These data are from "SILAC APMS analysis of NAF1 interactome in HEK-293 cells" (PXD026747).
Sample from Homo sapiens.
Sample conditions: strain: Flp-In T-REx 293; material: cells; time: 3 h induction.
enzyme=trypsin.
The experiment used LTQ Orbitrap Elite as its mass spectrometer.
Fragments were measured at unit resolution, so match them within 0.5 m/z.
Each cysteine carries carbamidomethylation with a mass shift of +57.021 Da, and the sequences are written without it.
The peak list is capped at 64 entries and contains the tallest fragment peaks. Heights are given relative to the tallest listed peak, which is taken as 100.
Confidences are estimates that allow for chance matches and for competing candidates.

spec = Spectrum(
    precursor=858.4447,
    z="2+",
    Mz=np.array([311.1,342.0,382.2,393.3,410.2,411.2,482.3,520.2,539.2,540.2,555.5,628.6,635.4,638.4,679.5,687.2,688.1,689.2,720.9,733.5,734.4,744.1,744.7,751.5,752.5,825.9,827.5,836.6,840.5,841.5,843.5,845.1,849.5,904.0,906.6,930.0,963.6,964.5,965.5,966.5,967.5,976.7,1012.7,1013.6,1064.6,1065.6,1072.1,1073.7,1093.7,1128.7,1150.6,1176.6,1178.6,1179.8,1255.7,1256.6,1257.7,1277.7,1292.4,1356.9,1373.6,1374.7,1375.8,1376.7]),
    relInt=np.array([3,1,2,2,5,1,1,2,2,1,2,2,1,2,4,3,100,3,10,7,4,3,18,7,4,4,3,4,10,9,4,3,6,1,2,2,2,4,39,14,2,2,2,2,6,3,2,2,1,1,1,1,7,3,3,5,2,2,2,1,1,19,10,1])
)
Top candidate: EVIPVNVPEAQEEMK(+4.03)
P(correct): 0.99
Also possible: none close
Elemental formula: C74H118[2H]4N18O26S; Monoisotopic mass: 1714.8749 Da; Bond coverage: 5 of 14; From protein: Bifunctional glutamate/proline--tRNA ligase (EPRS1, P07814); Protein positions: 514-528
Fragment annotation: 688.1 y12 2+, 733.5 b7-H2O, 744.7 y13 2+, 751.5 b7, 752.5 b7 isotope, 849.5 precursor-H2O 2+, 965.5 y8, 966.5 y8 isotope, 1064.6 y9, 1065.6 y9 isotope, 1178.6 y10, 1179.8 y10 isotope, 1374.7 y12, 1375.8 y12 isotope